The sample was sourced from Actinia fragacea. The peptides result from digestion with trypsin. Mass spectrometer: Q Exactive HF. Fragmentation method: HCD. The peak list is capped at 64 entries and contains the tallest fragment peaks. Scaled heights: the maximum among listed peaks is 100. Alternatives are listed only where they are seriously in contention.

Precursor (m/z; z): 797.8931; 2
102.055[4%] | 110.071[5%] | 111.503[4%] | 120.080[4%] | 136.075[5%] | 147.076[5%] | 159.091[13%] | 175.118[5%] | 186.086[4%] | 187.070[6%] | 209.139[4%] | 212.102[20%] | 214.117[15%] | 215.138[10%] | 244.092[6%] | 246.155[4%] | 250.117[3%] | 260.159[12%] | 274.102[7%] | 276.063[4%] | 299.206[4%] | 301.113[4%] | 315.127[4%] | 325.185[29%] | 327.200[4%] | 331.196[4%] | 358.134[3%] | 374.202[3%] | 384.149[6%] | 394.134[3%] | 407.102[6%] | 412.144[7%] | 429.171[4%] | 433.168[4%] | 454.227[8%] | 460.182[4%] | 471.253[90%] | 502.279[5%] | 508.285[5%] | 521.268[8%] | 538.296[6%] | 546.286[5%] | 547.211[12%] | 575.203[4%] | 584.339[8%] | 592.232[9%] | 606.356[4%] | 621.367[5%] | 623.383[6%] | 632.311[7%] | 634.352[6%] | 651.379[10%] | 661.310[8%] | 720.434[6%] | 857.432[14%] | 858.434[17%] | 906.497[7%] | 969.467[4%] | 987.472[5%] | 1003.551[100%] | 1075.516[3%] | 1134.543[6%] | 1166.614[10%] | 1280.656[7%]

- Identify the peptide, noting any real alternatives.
  AGGENYPGEVLYVAR (0.99)

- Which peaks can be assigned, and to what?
  1003.551: y9+
1166.614: y10+
592.232: b6+
906.497: y8+
412.144: b5-NH3+
1280.656: y11+
244.092: internal GGE
720.434: y6+
508.285: y4+
136.075: imm(Y)
502.279: y9++
175.118: y1+
621.367: y5+
429.171: b5+
315.127: b4+
301.113: internal GEN
246.155: y2+
102.055: imm(E)
186.086: b3+
575.203: b6-NH3+
358.134: internal GGEN

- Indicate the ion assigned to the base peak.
  The ion y9+ accounts for m/z 1003.551: the last 9 residues (PGEVLYVAR), charge 1+.

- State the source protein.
  Natterin-4-like (LOC116306141, A0A6P8IY19, Actinia tenebrosa), residues 43 to 57.

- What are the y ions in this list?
  y1, y2, y4, y5, y6, y8, y9, y10 and y11.